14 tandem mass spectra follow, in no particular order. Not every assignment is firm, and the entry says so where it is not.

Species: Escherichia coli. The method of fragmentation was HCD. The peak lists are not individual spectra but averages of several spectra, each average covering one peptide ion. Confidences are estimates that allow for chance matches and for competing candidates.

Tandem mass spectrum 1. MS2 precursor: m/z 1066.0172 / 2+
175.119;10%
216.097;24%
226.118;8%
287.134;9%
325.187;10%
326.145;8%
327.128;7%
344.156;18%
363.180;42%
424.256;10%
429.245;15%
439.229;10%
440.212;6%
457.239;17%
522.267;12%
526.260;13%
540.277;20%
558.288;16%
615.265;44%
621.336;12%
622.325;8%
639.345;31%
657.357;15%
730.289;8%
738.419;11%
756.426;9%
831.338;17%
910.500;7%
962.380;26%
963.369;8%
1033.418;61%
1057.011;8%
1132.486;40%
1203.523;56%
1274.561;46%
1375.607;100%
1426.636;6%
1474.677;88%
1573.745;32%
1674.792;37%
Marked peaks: 175.12: y(1)+; 363.18: y(3)+; 615.27: y(5)+; 730.29: y(6)+; 831.34: y(7)+; 962.38: y(8)+; 1033.42: y(9)+; 1132.49: y(10)+; 1203.52: y(11)+; 1274.56: y(12)+; 1375.61: y(13)+; 1474.68: y(14)+; 1573.75: y(15)+; 1674.79: y(16)+; 216.10: b(2)+; 287.13: b(3)+; 344.16: b(4)+; 457.24: b(5)+; 558.29: b(6)+; 657.36: b(7)+; 756.43: b(8)+; 326.15: b(4)-H2O+; 327.13: b(4)-NH3+; 439.23: b(5)-H2O+; 440.21: b(5)-NH3+; 540.28: b(6)-H2O+; 639.35: b(7)-H2O+; 738.42: b(8)-H2O+; 910.50: b(10)-H2O+; 429.25: a(5)+; 1057.01: prec-H2O++; 963.37: y(8)+ iso1
Peptide call: SQAGLTVVTAAVAMTDHDGMR (99%)
Elemental formula: C87H147N27O31S2 | Calculated monoisotopic mass: 2130.0198 Da | Share of listed intensity explained: 91% | From protein: Uncharacterized protein YgfM (ygfM, P64557) | Organism: Escherichia coli | Residues the ladder does not order: S1-Q2, H17-D18, G19-M20

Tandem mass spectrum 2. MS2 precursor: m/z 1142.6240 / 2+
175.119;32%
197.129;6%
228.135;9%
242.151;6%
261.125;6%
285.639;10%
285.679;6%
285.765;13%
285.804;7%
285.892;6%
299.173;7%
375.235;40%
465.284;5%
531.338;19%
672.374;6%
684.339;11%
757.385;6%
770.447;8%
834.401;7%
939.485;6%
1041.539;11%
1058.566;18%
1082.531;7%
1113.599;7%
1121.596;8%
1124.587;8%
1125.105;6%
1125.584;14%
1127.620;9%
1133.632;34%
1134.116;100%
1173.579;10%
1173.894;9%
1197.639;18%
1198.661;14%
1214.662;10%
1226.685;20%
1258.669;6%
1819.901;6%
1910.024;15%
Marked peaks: 175.12: y(1)+; 375.24: y(3)+; 1058.57: y(9)+; 1258.67: y(11)+; 1113.60: b(11)+; 1226.69: b(12)+; 1910.02: b(18)+; 1041.54: y(9)-NH3+; 1134.12: prec-NH3++; 228.14: QV internal; 242.15: GLA internal; 684.34: PPFQVD internal
Peptide call: RNSGLASQVISLPPFQVDLSR (90%)
Elemental formula: C100H166N30O31 | Calculated monoisotopic mass: 2283.2335 Da | Share of listed intensity explained: 50% | From protein: Transcriptional regulatory protein PhoP (phoP, P23836) | Organism: Escherichia coli | Residues the ladder does not order: R1-I10, P13-D18, L19-S20

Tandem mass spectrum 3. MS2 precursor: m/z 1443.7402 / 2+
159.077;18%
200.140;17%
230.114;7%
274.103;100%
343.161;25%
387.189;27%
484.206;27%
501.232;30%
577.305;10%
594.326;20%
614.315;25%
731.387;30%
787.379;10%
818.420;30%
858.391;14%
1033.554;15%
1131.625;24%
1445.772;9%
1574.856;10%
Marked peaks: 594.33: y(5)+; 731.39: y(6)+; 818.42: y(7)+; 1131.63: y(10)+; 159.08: b(2)+; 274.10: b(3)+; 387.19: b(4)+; 501.23: b(5)+; 614.32: b(6)+; 858.39: b(8)+; 577.31: y(5)-NH3+; 484.21: b(5)-NH3+; 230.11: TQ internal; 343.16: DIN internal
Peptide call: SADINLEDLITQEDVVVTLSHQGYVK (90%)
Elemental formula: C126H204N32O45 | Calculated monoisotopic mass: 2885.4658 Da | Share of listed intensity explained: 87% | From protein: DNA gyrase subunit A (gyrA, P0AES4) | Organism: Escherichia coli | Residues the ladder does not order: S1-A2, E7-D8, L9-V16, V17-L19, Q22-K26

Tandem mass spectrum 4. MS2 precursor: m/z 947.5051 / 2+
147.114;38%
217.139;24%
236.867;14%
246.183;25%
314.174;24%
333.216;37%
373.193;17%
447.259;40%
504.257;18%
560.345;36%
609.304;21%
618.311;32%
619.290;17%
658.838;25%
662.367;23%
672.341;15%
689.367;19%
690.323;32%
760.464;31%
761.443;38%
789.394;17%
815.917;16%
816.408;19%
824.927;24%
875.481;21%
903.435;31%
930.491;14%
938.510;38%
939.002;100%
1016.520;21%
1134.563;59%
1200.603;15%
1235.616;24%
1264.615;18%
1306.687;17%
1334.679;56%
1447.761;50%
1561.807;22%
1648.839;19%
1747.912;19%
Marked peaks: 147.11: y(1)+; 246.18: y(2)+; 333.22: y(3)+; 447.26: y(4)+; 560.35: y(5)+; 760.46: y(7)+; 662.37: b(6)+; 761.44: b(7)+; 875.48: b(8)+; 1134.56: b(11)+; 1235.62: b(12)+; 618.31: b(12)++; 1334.68: b(13)+; 1447.76: b(14)+; 1561.81: b(15)+; 1648.84: b(16)+; 824.93: b(16)++; 1747.91: b(17)+; 609.30: b(12)-H2O++; 658.84: b(13)-H2O++; 815.92: b(16)-H2O++; 816.41: b(16)-NH3++; 1306.69: a(13)+; 938.51: prec-H2O++; 939.00: prec-NH3++
Peptide call: RVYSGVVNSGDTVLNSVK (99%)
Elemental formula: C81H136N24O28 | Calculated monoisotopic mass: 1892.9956 Da | Share of listed intensity explained: 74% | From protein: Elongation factor G (fusA, P0A6M8) | Organism: Escherichia coli | Residues the ladder does not order: R1-V6, S9-D11

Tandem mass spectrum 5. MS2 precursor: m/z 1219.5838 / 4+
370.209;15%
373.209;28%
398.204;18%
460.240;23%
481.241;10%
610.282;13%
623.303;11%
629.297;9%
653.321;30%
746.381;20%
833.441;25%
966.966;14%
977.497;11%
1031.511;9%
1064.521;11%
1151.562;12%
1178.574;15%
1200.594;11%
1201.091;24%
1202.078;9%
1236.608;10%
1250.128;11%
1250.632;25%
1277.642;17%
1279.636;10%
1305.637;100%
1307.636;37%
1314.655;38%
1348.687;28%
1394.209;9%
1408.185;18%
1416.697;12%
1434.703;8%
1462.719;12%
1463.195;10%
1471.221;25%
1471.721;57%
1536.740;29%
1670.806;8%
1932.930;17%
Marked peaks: 373.21: y(3)+; 460.24: y(4)+; 623.30: y(5)+; 833.44: y(7)+; 977.50: y(9)+; 1064.52: y(10)+; 1151.56: y(11)+; 1305.64: y(13)+; 653.32: y(13)++; 1434.70: y(14)+; 1932.93: y(20)+; 966.97: y(20)++; 1471.22: y(28)++; 746.38: b(7)+; 1031.51: b(10)+; 1178.57: b(11)+; 1277.64: b(12)+; 1348.69: b(13)+; 1201.09: b(24)++; 1250.63: b(25)++; 1314.66: b(26)++; 1670.81: b(33)++; 1463.20: b(28)-H2O++; 398.20: PSGGV internal; 1471.72: y(28)++ iso1
Peptide call: RISNSTSPTSFVAWGGGAGTTHLN(+0.98)VQWQ(+0.98)PSGGVTEPGSSGSPIYSPEK (50%) / RISNSTSPTSFVAWGGGAGTTHLN(+0.98)VQ(+0.98)WQPSGGVTEPGSSGSPIYSPEK (40%)

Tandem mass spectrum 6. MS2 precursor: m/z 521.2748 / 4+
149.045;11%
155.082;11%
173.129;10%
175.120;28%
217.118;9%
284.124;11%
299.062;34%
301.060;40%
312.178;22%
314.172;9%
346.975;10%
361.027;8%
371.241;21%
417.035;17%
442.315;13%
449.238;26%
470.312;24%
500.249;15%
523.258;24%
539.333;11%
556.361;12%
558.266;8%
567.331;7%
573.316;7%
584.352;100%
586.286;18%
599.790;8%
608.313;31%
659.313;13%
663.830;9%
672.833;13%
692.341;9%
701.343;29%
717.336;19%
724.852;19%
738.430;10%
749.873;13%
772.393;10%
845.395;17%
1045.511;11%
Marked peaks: 175.12: y(1)+; 312.18: y(2)+; 449.24: y(3)+; 717.34: y(5)+; 845.40: y(6)+; 1045.51: y(8)+; 523.26: y(8)++; 608.31: y(10)++; 672.83: y(11)++; 701.34: y(12)++; 749.87: y(13)++; 500.25: y(13)+++; 371.24: b(3)+; 470.31: b(4)+; 584.35: b(5)+; 738.43: b(7)+; 663.83: y(11)-H2O++; 692.34: y(12)-H2O++; 567.33: b(5)-NH3+; 442.32: a(4)+; 556.36: a(5)+; 155.08: PG internal; 284.12: PGE internal
Peptide call: RITVNPGEGLSLQMHHHR (99%)
Elemental formula: C88H144N32O25S | Calculated monoisotopic mass: 2081.0701 Da | Share of listed intensity explained: 66% | Residues the ladder does not order: R1-T3, G9-L10, S11-L12, M14-H15

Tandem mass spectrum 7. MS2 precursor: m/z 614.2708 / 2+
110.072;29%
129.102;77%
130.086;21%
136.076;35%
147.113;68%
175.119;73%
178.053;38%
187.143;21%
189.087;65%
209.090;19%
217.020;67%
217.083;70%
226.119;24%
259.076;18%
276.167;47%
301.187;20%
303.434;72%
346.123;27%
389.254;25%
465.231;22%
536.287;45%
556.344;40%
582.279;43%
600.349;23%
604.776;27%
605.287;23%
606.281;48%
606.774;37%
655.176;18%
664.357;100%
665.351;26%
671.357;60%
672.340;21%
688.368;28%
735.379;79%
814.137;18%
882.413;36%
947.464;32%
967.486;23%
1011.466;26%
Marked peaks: 175.12: y(1)+; 276.17: y(2)+; 389.25: y(3)+; 536.29: y(4)+; 664.36: y(5)+; 735.38: y(6)+; 882.41: y(7)+; 1011.47: y(8)+; 217.08: b(2)+; 346.12: b(3)+; 600.35: y(5)-CH4SO+; 947.46: y(8)-CH4SO+; 189.09: a(2)+; 582.28: prec-CH4SO++; 665.35: y(5)+ iso1
Peptide call: SEEM(+15.99)AQM(+15.99)ITR (99%)
Elemental formula: C47H82N14O20S2 | Calculated monoisotopic mass: 1226.5271 Da | Share of listed intensity explained: 45% | From protein: Succinate semialdehyde dehydrogenase [NAD(P)+] Sad (sad, P76149) | Organism: Escherichia coli | Residues the ladder does not order: S1-E2

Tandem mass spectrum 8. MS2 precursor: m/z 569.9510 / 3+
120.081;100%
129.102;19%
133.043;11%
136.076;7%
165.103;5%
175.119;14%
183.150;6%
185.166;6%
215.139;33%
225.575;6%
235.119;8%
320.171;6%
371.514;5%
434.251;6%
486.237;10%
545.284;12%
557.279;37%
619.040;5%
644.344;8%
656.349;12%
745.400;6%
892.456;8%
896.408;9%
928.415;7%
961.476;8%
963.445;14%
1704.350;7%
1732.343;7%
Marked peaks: 175.12: y(1)+; 486.24: y(4)+; 557.28: y(5)+; 656.35: y(6)+; 963.45: y(8)+; 320.17: b(2)+; 545.28: b(4)+; 644.34: b(5)+; 745.40: b(6)+; 892.46: b(7)+; 120.08: imm F; 133.04: imm C(cam); 136.08: imm Y
Peptide call: RYPQVTFC(+57.02)VASSHR (99%)
Elemental formula: C74H114N24O21S | Calculated monoisotopic mass: 1706.8311 Da | Share of listed intensity explained: 64% | From protein: 23S rRNA (guanine(745)-N(1))-methyltransferase (rlmA, P36999) | Organism: Escherichia coli | Residues the ladder does not order: R1-Y2, P3-Q4, S11-H13

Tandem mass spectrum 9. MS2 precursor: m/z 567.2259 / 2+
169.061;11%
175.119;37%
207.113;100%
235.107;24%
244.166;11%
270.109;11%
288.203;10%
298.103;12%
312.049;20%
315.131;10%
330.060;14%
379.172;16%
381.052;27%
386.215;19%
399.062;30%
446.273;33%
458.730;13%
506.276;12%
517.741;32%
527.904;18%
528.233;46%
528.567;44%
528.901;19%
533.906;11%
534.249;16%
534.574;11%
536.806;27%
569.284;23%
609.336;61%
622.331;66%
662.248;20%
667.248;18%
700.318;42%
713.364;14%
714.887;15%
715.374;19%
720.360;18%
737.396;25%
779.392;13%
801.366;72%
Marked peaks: 175.12: y(1)+; 386.22: y(3)+; 667.25: y(5)+; 235.11: b(2)+; 569.28: y(5)-H3PO4+; 700.32: y(6)-H3PO4+; 801.37: y(7)-H3PO4+; 207.11: a(2)+
Peptide call: SFTMS(+79.97)NPNR (99%)
Elemental formula: C43H69N14O18PS | Calculated monoisotopic mass: 1132.4373 Da | Share of listed intensity explained: 32% | From protein: Aminopeptidase N (pepN, P04825) | Organism: Escherichia coli | Residues the ladder does not order: S1-F2, T3-M4, S5-N6, P7-N8

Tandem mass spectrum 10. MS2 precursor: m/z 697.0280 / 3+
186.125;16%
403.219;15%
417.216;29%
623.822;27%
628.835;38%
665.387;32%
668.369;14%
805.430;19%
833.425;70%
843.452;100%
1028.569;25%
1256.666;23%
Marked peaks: 843.45: y(7)+; 1028.57: y(9)+; 1256.67: y(11)+; 628.84: y(11)++; 833.43: b(7)+; 417.22: b(7)++; 623.82: b(11)++; 805.43: a(7)+; 186.13: GK internal
Peptide call: RTHMAVHPMGKPAVTHYR (60%)

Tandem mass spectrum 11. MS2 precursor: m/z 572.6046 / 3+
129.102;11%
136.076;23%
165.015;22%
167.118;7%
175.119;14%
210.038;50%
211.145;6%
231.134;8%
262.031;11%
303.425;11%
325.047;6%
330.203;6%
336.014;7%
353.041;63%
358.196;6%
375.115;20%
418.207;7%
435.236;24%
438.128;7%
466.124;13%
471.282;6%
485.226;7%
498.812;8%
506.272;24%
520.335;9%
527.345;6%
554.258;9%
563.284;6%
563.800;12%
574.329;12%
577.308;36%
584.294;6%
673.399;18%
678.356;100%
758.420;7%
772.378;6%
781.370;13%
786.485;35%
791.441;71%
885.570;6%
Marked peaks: 781.37: y(6)+; 485.23: b(4)+; 584.29: b(5)+; 772.38: b(7)+; 136.08: imm Y
Peptide call: RPAC(+57.02)VTSYSC(+57.02)RPVY (90%)
Elemental formula: C73H114N22O22S2 | Calculated monoisotopic mass: 1714.7919 Da | Share of listed intensity explained: 8% | Residues the ladder does not order: R1-C4, T6-S7, S9-Y14

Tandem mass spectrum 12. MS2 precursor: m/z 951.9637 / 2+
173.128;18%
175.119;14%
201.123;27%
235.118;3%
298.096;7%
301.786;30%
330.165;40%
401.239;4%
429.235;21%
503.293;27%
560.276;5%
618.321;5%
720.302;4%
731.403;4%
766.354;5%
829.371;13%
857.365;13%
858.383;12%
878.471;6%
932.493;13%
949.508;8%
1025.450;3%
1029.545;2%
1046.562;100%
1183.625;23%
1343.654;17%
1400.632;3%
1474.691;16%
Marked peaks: 175.12: y(1)+; 503.29: y(4)+; 618.32: y(5)+; 731.40: y(6)+; 878.47: y(7)+; 949.51: y(8)+; 1046.56: y(9)+; 1183.63: y(10)+; 1343.65: y(11)+; 1474.69: y(12)+; 201.12: b(2)+; 330.17: b(3)+; 429.24: b(4)+; 560.28: b(5)+; 720.30: b(6)+; 857.37: b(7)+; 1025.45: b(9)+; 1400.63: b(12)+; 1029.55: y(9)-NH3+; 173.13: a(2)+; 401.24: a(4)+; 829.37: a(7)+; 235.12: HP internal; 298.10: C(+57.02)H internal; 858.38: b(7)+ iso1
Peptide call: SLEVMC(+57.02)HPAFIDNTIR (99%)
Elemental formula: C82H131N23O25S2 | Calculated monoisotopic mass: 1901.9128 Da | Share of listed intensity explained: 89% | From protein: Chitooligosaccharide deacetylase ChbG (chbG, P37794) | Organism: Escherichia coli | Residues the ladder does not order: S1-L2, N13-I15

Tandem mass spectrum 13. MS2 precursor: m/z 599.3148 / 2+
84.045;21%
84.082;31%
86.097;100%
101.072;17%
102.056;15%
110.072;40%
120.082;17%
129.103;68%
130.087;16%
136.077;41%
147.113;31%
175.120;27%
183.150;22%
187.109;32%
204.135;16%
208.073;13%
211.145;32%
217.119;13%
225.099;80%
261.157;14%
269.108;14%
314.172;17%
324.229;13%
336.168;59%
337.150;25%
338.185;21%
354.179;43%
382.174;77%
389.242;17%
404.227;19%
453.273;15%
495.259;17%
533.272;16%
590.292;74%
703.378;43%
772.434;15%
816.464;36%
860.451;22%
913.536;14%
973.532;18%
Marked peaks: 147.11: y(1)+; 204.14: y(2)+; 261.16: y(3)+; 860.45: y(9)+; 973.53: y(10)+; 225.10: b(2)+; 338.19: b(3)+; 129.10: y(1)-H2O+; 130.09: y(1)-NH3+; 187.11: y(2)-NH3+; 84.08: imm K-NH3; 86.10: imm L/I; 110.07: imm H
Peptide call: SHIASDNVLGGK (90%)
Elemental formula: C50H84N16O18 | Calculated monoisotopic mass: 1196.6149 Da | Share of listed intensity explained: 40% | From protein: Ribose import binding protein RbsB (rbsB, P02925) | Organism: Escherichia coli | Residues the ladder does not order: S1-H2, A4-L9

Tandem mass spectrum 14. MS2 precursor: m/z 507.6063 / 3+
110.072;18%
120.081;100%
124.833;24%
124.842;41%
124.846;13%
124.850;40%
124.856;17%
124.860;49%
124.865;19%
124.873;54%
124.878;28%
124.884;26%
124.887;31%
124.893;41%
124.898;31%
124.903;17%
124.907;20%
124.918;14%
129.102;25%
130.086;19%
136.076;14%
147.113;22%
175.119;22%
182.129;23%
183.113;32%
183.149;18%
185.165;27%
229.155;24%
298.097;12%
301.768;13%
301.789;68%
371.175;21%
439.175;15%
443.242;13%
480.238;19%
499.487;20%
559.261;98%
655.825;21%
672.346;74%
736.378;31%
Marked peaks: 229.16: y(2)+; 736.38: y(6)+; 559.26: b(4)+; 672.35: b(5)+; 371.18: PLC(+57.02) internal; 110.07: imm H
Peptide call: RTWDLIPLC(+57.02)HPL (90%)
Elemental formula: C70H109N19O17S | Calculated monoisotopic mass: 1519.7970 Da | Share of listed intensity explained: 22% | From protein: Cyclic pyranopterin monophosphate synthase (moaC, P0A738) | Organism: Escherichia coli | Residues the ladder does not order: R1-D4, P7-H10, P11-L12